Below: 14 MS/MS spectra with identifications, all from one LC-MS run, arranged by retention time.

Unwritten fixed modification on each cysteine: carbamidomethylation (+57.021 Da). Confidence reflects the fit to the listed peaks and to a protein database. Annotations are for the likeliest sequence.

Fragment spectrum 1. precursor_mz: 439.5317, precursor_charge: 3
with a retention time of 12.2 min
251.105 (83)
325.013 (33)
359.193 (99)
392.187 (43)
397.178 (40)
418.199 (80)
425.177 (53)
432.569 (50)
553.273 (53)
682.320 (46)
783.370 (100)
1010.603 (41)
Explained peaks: 359.193 y3, 392.187 y7^2, 418.199 parent-64^3, 425.177 internal TEGH, 553.273 y5, 682.320 y6, 783.370 y7
Peptide candidates:
  M(ox)AESVTEGHPDK	90%
PTMs: oxidation on M1 | Theoretical neutral mass: 1315.5714 Da | Bond coverage: 4 of 11 | From protein: S-adenosylmethionine synthase (metK, O67222) | Neutral mass: 1315.573 Da

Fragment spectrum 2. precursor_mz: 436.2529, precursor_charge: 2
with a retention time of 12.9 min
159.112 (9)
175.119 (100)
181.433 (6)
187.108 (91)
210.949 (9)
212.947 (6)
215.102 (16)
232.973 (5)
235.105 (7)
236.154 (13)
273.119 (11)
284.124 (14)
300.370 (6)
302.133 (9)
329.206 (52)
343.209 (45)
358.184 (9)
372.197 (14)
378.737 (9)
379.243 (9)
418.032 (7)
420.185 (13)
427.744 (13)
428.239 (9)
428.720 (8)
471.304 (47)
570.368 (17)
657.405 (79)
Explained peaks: 175.119 y1, 187.108 a2, 215.102 b2, 236.154 y4^2, 284.124 b3-18, 302.133 b3, 329.206 y6^2, 343.209 y3, 378.737 y7^2, 427.744 parent-17^2, 471.304 y4, 570.368 y5, 657.405 y6
Peptide candidates:
  DVSVKPAR	99%
PTMs: none | Theoretical neutral mass: 870.4923 Da | Bond coverage: 6 of 7 | From protein: RutC family protein aq_364 (aq_364, O66689) | Neutral mass: 870.491 Da

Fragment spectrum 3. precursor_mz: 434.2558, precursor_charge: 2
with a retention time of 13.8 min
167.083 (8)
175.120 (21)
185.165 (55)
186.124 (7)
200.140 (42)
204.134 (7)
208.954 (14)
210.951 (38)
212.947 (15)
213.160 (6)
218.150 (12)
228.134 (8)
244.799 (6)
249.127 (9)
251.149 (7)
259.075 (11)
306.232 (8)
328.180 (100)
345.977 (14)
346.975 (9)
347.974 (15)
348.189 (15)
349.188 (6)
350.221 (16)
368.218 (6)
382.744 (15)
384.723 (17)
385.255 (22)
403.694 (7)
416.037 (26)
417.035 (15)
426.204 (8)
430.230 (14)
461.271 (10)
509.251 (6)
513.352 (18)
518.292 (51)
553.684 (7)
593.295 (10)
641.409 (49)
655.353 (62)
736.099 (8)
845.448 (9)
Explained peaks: 185.165 a2, 186.124 y2-18, 204.134 y2, 213.160 b2, 228.134 internal GIG, 251.149 internal IH, 328.180 y7^2, 348.189 y4, 350.221 b3, 384.723 y8^2, 461.271 y5, 518.292 y6, 655.353 y7
Peptide candidates:
  VIHGIGSGK	99%
PTMs: none | Theoretical neutral mass: 866.4974 Da | Bond coverage: 6 of 8 | From protein: Endonuclease MutS2 (mutS2, O67287) | Neutral mass: 866.497 Da

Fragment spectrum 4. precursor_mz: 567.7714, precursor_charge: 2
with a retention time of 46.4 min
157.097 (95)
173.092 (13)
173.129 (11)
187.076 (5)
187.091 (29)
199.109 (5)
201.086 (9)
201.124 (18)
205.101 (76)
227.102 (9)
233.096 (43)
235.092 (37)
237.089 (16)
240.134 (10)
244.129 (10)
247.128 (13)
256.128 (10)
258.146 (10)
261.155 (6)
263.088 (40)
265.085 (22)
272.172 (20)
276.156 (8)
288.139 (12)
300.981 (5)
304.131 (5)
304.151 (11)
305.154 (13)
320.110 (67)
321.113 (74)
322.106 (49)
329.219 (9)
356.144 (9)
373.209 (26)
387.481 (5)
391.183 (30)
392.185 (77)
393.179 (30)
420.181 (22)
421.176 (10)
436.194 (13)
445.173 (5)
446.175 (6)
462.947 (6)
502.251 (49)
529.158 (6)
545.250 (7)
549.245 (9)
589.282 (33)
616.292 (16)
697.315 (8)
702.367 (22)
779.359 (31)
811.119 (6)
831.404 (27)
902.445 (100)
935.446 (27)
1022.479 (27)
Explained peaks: 205.101 a2, 233.096 b2, 258.146 y2-18, 276.156 y2, 304.131 b3, 356.144 internal PEE, 502.251 y4, 589.282 y5, 702.367 y6, 831.404 y7, 902.445 y8
Peptide candidates:
  TMAELSPEEK	99%
PTMs: none | Theoretical neutral mass: 1133.5274 Da | Bond coverage: 6 of 9 | From protein: dITP/XTP pyrophosphatase (aq_202, O66580) | Neutral mass: 1133.528 Da

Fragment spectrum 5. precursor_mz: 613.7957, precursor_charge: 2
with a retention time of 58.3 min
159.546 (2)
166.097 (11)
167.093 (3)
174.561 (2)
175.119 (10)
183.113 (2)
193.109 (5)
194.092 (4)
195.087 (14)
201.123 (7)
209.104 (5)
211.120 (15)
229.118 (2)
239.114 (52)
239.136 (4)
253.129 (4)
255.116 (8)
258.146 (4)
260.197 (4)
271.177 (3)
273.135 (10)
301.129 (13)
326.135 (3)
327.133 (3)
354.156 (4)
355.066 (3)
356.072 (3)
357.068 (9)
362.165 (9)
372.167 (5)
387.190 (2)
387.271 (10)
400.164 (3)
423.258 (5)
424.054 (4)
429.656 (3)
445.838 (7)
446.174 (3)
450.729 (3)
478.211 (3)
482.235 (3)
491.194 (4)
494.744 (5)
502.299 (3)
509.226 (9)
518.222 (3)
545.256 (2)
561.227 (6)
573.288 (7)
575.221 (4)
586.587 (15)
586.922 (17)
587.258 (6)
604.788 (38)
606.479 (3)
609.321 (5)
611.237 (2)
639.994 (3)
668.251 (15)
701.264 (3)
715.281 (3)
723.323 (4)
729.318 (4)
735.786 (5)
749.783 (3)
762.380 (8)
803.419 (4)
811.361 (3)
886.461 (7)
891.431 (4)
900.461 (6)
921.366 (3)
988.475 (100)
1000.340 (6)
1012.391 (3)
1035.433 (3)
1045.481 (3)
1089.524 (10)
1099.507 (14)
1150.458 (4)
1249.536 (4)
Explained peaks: 175.119 y1, 211.120 a2, 239.114 b2, 271.177 y2-17, 387.271 y3, 494.744 y8^2, 502.299 y4, 604.788 parent-18^2, 762.380 y6, 891.431 y7, 988.475 y8, 1089.524 y9
Peptide candidates:
  HTPEMEDVIR	99%
PTMs: none | Theoretical neutral mass: 1225.5761 Da | Bond coverage: 7 of 9 | From protein: N-acetyl-gamma-glutamyl-phosphate reductase (argC, O67724) | Neutral mass: 1225.577 Da

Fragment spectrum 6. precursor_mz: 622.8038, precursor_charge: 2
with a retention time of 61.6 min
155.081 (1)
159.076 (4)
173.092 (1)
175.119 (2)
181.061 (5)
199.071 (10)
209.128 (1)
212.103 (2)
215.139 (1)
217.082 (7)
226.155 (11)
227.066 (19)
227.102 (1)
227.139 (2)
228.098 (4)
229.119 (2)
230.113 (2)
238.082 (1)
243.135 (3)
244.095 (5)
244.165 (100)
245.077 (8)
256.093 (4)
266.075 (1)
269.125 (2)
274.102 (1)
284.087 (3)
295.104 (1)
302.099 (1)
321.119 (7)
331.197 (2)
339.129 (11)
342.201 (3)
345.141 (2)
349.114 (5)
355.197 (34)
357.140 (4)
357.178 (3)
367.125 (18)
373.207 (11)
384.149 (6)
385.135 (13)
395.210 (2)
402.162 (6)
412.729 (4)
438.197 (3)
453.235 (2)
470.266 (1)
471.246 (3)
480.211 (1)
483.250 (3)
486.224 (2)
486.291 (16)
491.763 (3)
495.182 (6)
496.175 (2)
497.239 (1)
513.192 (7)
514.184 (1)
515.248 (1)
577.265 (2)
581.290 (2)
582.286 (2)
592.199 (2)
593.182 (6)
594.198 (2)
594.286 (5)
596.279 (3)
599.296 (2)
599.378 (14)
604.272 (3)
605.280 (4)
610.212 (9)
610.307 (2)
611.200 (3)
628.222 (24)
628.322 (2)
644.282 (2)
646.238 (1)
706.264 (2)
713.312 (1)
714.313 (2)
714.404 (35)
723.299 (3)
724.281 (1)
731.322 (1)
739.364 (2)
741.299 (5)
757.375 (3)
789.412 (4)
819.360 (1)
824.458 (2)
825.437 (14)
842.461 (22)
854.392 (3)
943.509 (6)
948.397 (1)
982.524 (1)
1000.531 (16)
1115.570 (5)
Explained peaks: 159.076 internal GT, 212.103 internal TQ-18, 215.139 internal LE-28, 217.082 a2, 226.155 y2-18, 227.066 b2-18, 227.102 internal EP, 227.139 y2-17, 229.119 internal DI, 230.113 internal TQ, 243.135 internal LE, 244.165 y2, 245.077 b2, 274.102 a3, 284.087 b3-18, 302.099 b3, 342.201 internal DIL, 345.141 internal TQD, 355.197 y3-18, 357.178 internal QDI, 373.207 y3, 385.135 b4-18, 402.162 internal DGTQ, 412.729 y7-18^2, 471.246 internal DILE, 486.291 y4, 491.763 y9-18^2, 513.192 b5-18, 599.378 y5, 628.222 b6-18, 646.238 b6, 714.404 y6, 741.299 b7-18, 824.458 y7-18, 825.437 y7-17, 842.461 y7, 854.392 b8-18, 943.509 y8, 982.524 y9-18, 1000.531 y9
Peptide candidates:
  EDGTQDILEPK	99%
PTMs: none | Theoretical neutral mass: 1243.5932 Da | Bond coverage: 8 of 10 | From protein: Ribonucleoside-diphosphate reductase subunit alpha (nrdA, O66503) | Neutral mass: 1243.593 Da

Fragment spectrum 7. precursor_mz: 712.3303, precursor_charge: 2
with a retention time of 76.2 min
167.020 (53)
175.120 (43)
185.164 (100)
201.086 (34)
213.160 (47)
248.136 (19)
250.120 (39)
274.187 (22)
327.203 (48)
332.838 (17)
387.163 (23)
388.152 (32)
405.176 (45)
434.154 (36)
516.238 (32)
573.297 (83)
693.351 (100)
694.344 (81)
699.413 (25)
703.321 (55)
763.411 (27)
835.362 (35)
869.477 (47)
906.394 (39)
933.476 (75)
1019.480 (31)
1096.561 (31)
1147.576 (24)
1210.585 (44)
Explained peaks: 175.120 y1, 248.136 a2, 387.163 b3-18, 388.152 b3-17, 405.176 b3, 573.297 y5, 703.321 parent-18^2, 835.362 y7, 906.394 y8, 1019.480 y9
Peptide candidates:
  QFELAM(ox)DPETAR	90%
PTMs: oxidation on M6 | Theoretical neutral mass: 1422.6449 Da | Bond coverage: 5 of 11 | From protein: Phosphomethylpyrimidine synthase (thiC, O67259) | Neutral mass: 1422.646 Da

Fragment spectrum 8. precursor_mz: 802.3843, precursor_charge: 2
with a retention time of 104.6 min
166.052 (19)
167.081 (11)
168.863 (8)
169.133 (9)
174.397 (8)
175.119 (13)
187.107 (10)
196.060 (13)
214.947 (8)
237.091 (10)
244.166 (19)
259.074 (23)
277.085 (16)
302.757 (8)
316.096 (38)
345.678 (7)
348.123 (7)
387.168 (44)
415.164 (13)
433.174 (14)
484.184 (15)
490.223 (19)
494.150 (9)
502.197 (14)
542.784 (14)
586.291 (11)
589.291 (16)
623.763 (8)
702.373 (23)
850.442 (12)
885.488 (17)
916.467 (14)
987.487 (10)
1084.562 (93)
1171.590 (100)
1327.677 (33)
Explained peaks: 175.119 y1, 187.107 internal VS, 259.074 b2-18, 277.085 b2, 316.096 b3-18, 415.164 b4-18, 433.174 b4, 490.223 y4, 502.197 b5-18, 542.784 y10^2, 586.291 y11^2, 589.291 y5, 702.373 y6, 916.467 y8, 1084.562 y10, 1171.590 y11, 1327.677 y13
Peptide candidates:
  EM(ox)GVSPADVIVEEGR	99%
PTMs: oxidation on M2 | Theoretical neutral mass: 1602.7559 Da | Bond coverage: 8 of 14 | From protein: SoxAX cytochrome complex subunit A (aq_1807, O67673) | Neutral mass: 1602.754 Da

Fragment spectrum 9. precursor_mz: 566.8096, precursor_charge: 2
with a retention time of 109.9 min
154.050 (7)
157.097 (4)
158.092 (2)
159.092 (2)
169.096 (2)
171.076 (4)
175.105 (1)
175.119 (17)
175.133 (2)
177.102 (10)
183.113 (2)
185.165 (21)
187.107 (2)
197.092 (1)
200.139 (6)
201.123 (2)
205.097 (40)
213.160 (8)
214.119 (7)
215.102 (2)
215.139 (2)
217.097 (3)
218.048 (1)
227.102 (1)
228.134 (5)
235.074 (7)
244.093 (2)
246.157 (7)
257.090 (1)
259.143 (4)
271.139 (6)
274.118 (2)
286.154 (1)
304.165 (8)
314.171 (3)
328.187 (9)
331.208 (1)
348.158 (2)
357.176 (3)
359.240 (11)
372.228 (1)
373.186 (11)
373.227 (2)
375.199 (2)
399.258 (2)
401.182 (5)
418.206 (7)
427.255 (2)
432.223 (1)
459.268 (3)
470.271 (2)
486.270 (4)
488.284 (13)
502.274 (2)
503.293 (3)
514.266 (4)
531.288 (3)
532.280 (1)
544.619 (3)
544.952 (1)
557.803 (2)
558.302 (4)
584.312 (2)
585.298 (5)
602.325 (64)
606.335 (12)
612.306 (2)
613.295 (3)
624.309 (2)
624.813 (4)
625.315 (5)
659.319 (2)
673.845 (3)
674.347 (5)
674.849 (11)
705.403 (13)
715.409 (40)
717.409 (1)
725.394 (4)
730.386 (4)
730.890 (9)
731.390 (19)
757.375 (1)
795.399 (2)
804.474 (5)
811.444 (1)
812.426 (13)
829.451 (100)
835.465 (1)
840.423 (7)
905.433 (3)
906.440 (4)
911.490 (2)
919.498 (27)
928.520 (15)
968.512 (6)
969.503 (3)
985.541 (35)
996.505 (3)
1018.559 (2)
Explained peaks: 157.097 internal GV, 158.092 y1-17, 175.119 y1, 177.102 a2, 200.139 internal NL-28, 205.097 b2, 214.119 internal VN, 228.134 internal NL, 244.093 internal NE, 246.157 y2, 271.139 internal GVN, 286.154 b3-18, 304.165 b3, 314.171 internal ELA, 357.176 internal LNE, 359.240 y3, 401.182 b4-17, 418.206 b4, 470.271 y4-18, 488.284 y4, 503.293 a5, 514.266 b5-17, 531.288 b5, 557.803 parent-18^2, 584.312 y5-18, 585.298 y5-17, 602.325 y5, 715.409 y6, 811.444 y7-18, 812.426 y7-17, 829.451 y7, 911.490 y8-17, 928.520 y8, 968.512 y9-17, 985.541 y9
Peptide candidates:
  FGVNLNELAR	99%
PTMs: none | Theoretical neutral mass: 1131.6037 Da | Bond coverage: 9 of 9 | From protein: Chaperone protein ClpB (clpB, O67588) | Neutral mass: 1131.605 Da

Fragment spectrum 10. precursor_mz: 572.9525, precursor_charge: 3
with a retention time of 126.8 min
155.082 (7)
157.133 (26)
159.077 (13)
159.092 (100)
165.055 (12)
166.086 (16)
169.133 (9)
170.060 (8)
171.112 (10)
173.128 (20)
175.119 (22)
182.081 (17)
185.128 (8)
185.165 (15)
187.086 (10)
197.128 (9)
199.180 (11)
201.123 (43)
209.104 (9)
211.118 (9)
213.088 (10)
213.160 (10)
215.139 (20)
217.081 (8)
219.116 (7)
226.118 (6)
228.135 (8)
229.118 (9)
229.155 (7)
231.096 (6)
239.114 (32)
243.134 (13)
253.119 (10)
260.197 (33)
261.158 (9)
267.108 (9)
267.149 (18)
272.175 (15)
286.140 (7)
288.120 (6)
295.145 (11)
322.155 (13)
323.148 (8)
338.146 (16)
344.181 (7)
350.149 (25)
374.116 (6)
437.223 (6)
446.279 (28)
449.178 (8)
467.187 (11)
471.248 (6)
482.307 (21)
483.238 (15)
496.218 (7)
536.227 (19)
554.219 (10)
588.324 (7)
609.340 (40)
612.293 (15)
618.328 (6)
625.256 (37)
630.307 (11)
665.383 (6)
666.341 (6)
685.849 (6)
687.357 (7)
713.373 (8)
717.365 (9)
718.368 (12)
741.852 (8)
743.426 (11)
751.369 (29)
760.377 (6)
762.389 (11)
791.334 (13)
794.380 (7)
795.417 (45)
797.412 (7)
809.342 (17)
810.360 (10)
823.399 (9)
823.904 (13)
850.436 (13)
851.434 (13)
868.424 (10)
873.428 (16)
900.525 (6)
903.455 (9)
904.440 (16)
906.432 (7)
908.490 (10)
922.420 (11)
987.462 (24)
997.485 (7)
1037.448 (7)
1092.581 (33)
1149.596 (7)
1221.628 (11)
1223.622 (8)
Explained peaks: 159.077 b2, 159.092 W immonium, 260.197 y2, 288.120 b3, 338.146 internal EAH, 446.279 y3, 467.187 internal EAHE, 496.218 b5, 536.227 internal WYW, 609.340 y4, 625.256 b6, 791.334 b8-18, 795.417 y5, 809.342 b8, 823.399 y13^2, 823.904 y13^2 M+1, 908.490 y6, 922.420 b9, 1092.581 y8, 1221.628 y9
Peptide candidates:
  ASEAHEPSLWYWIK	99%
PTMs: none | Theoretical neutral mass: 1715.8308 Da | Bond coverage: 10 of 13 | From protein: Putative sulfur carrier protein aq_1421 (aq_1421, O67415) | Neutral mass: 1715.836 Da

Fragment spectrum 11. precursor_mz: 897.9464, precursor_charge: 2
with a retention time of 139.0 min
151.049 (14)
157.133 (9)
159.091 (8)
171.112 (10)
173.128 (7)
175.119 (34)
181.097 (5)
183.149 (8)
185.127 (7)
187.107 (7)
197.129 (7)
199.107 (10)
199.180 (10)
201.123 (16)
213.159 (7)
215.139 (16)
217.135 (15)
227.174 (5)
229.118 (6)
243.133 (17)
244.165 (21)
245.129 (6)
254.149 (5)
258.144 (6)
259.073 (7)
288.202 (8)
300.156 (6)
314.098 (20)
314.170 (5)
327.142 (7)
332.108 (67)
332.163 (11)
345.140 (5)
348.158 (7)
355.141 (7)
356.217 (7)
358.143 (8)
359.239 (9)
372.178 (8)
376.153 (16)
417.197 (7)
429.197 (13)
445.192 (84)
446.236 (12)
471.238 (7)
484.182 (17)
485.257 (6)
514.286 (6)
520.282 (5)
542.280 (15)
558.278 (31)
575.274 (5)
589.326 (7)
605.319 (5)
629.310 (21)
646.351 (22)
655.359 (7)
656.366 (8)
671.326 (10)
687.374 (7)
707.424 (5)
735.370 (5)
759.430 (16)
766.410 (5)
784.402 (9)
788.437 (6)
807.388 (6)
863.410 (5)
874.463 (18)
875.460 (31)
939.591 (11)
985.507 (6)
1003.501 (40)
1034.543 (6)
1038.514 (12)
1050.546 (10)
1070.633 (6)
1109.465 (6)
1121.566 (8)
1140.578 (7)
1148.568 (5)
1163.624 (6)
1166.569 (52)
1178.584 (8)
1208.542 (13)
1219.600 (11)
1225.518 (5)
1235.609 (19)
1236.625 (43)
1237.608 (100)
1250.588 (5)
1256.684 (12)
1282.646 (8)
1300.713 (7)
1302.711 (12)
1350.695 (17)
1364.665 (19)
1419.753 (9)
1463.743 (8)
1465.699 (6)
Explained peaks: 159.091 W immonium, 173.128 a2, 175.119 y1, 201.123 b2, 332.163 b3, 1050.546 y8, 1121.566 y9, 1178.584 y10, 1235.609 y11, 1364.665 y12, 1463.743 y13
Peptide candidates:
  SLMVEGGASINWEFVR	90%
PTMs: none | Theoretical neutral mass: 1793.8771 Da | Bond coverage: 8 of 15 | From protein: 2,5-diamino-6-ribosylamino-4(3H)-pyrimidinone 5'-phosphate reductase (ribD2, O66747) | Neutral mass: 1793.878 Da

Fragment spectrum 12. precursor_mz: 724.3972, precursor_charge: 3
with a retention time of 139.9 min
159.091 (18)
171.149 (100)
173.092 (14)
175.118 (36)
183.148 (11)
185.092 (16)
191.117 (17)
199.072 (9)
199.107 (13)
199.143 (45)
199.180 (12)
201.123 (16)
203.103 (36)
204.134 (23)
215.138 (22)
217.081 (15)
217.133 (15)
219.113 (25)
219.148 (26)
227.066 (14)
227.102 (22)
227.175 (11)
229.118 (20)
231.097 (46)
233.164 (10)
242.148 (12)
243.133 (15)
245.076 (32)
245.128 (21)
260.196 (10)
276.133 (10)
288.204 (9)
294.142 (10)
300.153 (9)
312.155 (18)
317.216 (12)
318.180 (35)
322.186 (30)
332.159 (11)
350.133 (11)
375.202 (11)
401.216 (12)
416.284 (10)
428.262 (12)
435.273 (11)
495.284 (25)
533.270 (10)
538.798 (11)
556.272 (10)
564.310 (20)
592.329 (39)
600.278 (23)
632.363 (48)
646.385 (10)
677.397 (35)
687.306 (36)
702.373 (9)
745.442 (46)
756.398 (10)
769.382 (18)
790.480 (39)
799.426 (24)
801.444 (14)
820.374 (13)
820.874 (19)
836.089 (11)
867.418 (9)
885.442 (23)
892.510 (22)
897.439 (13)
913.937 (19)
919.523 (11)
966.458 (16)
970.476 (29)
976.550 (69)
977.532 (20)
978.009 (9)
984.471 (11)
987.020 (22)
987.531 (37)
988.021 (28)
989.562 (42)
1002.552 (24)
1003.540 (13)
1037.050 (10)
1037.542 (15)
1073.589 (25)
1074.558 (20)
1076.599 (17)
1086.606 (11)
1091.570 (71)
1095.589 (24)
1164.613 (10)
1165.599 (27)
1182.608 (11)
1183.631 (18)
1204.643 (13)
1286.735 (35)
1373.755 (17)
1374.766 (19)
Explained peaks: 171.149 a2, 199.143 b2, 204.134 y2, 300.153 internal DAL, 317.216 y3, 322.186 internal ALH, 332.159 internal SPF, 350.133 internal YDA, 416.284 y4, 495.284 y9^2, 538.798 y10^2, 632.363 y6, 745.442 y7, 885.442 b8, 892.510 y8, 978.009 y18-18^2, 987.020 y18^2, 989.562 y9, 1076.599 y10, 1095.589 b10, 1164.613 b11-18, 1182.608 b11, 1286.735 y12, 1373.755 y13, 1374.766 y13 M+1
Peptide candidates:
  VVYDALHSPISPFISEVLGK	99%
PTMs: none | Theoretical neutral mass: 2170.1674 Da | Bond coverage: 11 of 19 | From protein: Mannose-1-phosphate guanyltransferase (mpg, O66933) | Neutral mass: 2170.170 Da

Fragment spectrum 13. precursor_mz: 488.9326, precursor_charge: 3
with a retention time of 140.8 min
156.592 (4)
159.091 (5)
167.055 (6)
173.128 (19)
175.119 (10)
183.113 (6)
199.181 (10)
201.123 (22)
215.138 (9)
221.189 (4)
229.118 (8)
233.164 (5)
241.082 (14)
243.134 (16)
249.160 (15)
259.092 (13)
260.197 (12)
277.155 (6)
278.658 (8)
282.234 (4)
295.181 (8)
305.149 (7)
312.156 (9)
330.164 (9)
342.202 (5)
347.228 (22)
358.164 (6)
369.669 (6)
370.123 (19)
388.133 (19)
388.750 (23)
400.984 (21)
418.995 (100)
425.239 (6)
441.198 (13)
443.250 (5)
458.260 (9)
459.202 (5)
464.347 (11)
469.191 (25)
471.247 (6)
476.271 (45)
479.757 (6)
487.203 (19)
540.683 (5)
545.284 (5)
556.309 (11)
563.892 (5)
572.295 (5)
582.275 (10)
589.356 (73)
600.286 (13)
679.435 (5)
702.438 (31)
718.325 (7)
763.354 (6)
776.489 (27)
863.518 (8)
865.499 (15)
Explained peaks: 173.128 internal SL-28, 183.113 internal SL-18, 201.123 internal SL, 215.138 internal IE-28, 229.118 internal EV, 241.082 b2-18, 243.134 internal IE, 249.160 internal LY-28, 259.092 b2, 260.197 y2, 277.155 internal LY, 295.181 y5^2, 312.156 internal IES-18, 330.164 internal IES, 342.202 internal EVL, 347.228 y3, 370.123 b3-18, 388.133 b3, 443.250 internal IIES, 458.260 y4-18, 469.191 b4-18, 471.247 internal EEVL, 476.271 y4, 487.203 b4, 572.295 a5, 582.275 b5-18, 589.356 y5, 600.286 b5, 702.438 y6, 763.354 b6, 865.499 y7
Peptide candidates:
  EEEVLYIIESLK	99%
PTMs: none | Theoretical neutral mass: 1463.7759 Da | Bond coverage: 9 of 11 | From protein: Transcriptional regulator (DegT/DnrJ/Eryc1 family) (degT, O67617) | Neutral mass: 1463.776 Da

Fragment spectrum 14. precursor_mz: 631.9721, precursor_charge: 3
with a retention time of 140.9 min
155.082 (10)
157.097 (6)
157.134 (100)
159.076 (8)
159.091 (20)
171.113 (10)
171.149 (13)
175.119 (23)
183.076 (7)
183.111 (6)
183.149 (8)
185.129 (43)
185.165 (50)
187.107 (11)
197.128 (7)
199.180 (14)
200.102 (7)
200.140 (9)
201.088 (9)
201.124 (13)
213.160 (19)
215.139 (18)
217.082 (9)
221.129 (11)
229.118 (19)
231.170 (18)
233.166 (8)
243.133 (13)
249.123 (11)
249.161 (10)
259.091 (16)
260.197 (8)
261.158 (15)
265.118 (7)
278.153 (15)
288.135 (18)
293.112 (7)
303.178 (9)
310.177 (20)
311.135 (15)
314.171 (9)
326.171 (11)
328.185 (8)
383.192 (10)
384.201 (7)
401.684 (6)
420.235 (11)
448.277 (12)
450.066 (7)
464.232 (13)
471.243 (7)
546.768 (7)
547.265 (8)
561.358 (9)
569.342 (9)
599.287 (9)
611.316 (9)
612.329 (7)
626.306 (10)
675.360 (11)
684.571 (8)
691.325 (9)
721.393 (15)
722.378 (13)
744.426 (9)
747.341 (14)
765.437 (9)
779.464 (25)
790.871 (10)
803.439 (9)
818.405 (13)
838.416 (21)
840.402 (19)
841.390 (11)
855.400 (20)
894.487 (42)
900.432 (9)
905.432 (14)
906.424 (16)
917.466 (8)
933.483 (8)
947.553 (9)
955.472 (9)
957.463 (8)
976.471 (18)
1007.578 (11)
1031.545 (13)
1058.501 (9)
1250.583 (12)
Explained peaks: 157.134 a2, 159.091 W immonium, 185.129 b2, 278.153 y2, 314.171 b3, 464.232 y3, 546.768 y8^2, 547.265 y8^2 M+1, 691.325 y11^2, 790.871 y13^2, 855.400 y14^2, 955.472 y7
Peptide candidates:
  ALEAQMSAHTNLYWMK	99%
PTMs: none | Theoretical neutral mass: 1892.8913 Da | Bond coverage: 7 of 15 | From protein: Hydrogenase large subunit (mbhL1, O66895) | Neutral mass: 1892.894 Da

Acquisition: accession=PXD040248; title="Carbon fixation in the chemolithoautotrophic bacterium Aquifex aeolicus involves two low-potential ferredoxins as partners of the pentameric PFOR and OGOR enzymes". The sample material stems from Aquifex aeolicus. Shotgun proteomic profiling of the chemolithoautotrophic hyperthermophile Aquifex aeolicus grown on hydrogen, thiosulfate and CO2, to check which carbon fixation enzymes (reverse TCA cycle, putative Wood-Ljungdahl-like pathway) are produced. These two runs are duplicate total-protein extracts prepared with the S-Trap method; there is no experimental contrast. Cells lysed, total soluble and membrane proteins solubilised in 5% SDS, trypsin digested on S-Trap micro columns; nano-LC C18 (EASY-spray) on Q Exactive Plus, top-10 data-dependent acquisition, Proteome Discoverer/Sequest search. Conditions of this sample: strain: VF5; material: cells; medium: SME mineral medium with thiosulfate under H2/CO2; time: late exponential phase; extract: total protein extract (5% SDS), S-Trap digestion. Proteins were subjected to digestion with trypsin. Acquired with HCD fragmentation.